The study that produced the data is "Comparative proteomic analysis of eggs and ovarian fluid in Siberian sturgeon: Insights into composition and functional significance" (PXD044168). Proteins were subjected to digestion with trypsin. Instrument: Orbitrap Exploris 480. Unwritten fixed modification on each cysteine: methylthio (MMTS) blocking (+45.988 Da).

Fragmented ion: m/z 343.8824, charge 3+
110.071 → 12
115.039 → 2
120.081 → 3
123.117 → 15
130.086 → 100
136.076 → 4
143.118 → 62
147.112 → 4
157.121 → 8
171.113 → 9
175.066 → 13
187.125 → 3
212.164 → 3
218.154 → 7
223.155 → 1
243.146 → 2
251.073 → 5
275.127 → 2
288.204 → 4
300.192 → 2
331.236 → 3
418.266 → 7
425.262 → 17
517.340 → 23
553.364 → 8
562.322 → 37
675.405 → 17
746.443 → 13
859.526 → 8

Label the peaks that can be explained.
y2 288.204
y3 425.262
y4 562.322
y5 675.405
y6 746.443
y7 859.526
b2 171.113
a2 143.118
int HH 275.127
immonium H 110.071

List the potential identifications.
GLLALHHLR
Confidence: secure

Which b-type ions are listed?
b2.

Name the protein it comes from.
ATP synthase subunit s, mitochondrial (EOD39_15720, A0A444V7P0, Acipenser ruthenus), residues 155 to 163 (shared; other genes: 1).